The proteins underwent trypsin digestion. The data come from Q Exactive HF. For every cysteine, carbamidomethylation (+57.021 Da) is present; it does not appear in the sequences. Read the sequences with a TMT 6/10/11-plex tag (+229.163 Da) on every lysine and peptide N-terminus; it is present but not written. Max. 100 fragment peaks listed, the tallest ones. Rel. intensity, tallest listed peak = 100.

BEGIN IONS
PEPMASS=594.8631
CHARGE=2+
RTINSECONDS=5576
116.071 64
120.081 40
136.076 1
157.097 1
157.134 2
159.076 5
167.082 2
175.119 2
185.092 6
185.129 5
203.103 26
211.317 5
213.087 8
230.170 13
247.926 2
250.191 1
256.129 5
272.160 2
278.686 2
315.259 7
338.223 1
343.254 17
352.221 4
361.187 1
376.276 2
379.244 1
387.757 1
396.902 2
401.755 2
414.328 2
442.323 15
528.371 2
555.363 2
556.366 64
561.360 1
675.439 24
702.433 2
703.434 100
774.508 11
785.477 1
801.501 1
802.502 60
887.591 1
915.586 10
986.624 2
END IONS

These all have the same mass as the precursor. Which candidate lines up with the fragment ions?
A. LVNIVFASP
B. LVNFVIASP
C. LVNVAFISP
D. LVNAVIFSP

The answer is B.

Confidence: 99%
Fragment ions: y1+ 116.07, immonium F 120.08, internal IA-CO 157.13, internal AS 159.08, y2-H2O+ 185.09, internal IA 185.13, y2+ 203.10, tag ion 230.17, y3-H2O+ 256.13, internal IAS 272.16, a1+ 315.26, b1+ 343.25, internal VNF 361.19, a2+ 414.33, b2+ 442.32, a3+ 528.37, b3+ 556.37, a4+ 675.44, b4+ 703.43, a5+ 774.51, b5-NH3+ 785.48, b5+ 802.50, a6+ 887.59, b6+ 915.59, b7+ 986.62